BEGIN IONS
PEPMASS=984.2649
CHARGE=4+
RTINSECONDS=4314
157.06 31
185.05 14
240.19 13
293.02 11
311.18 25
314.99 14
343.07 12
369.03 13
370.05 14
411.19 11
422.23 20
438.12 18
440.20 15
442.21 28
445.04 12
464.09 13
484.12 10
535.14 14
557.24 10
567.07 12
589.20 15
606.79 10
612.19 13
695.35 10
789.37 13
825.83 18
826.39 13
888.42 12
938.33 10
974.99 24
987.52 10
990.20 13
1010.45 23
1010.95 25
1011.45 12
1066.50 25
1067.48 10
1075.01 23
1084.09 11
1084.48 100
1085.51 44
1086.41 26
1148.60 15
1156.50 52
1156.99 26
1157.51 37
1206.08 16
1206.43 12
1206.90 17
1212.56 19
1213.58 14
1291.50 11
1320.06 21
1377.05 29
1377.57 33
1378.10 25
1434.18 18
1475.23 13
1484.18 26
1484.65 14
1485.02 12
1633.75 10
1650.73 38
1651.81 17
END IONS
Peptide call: AISNNEAD[Dehydrated]AVTLDGGLVYEAGLKPNNLKPVVAEFHGTK (tentative); else AISNNEADAVTLD[Dehydrated]GGLVYEAGLKPNNLKPVVAEFHGTK (doubtful); else AISNNEADAVT[Dehydrated]LDGGLVYEAGLKPNNLKPVVAEFHGTK (doubtful)
The peaks do not settle the modification site.
Observed mass: 3933.030 Da
Labelled peaks for the first candidate:
m/z 157.06: a2
m/z 185.05: b2
m/z 369.03: b4-NH3
m/z 442.21: y4
m/z 589.20: y5
m/z 606.79: y11++
m/z 612.19: b6-NH3
m/z 789.37: y7
m/z 825.83: y15++
m/z 888.42: y8
m/z 974.99: y18++
m/z 987.52: y9
m/z 1010.95: y19++
m/z 1075.01: y20++
m/z 1084.48: y10
m/z 1085.51: y10 13C
m/z 1156.50: y21++
m/z 1206.08: y22++
m/z 1212.56: y11
m/z 1213.58: y11 13C
m/z 1291.50: y24++
m/z 1320.06: y25++
m/z 1377.57: y26++
m/z 1434.18: y27++
m/z 1475.23: y28-H2O++
m/z 1484.18: y28++
m/z 1633.75: y15-NH3
m/z 1650.73: y15
m/z 1651.81: y15 13C

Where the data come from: Digestion of the proteins employed trypsin. Fragmentation was carried out by HCD. Expect fragment mass errors of up to 0.5 m/z.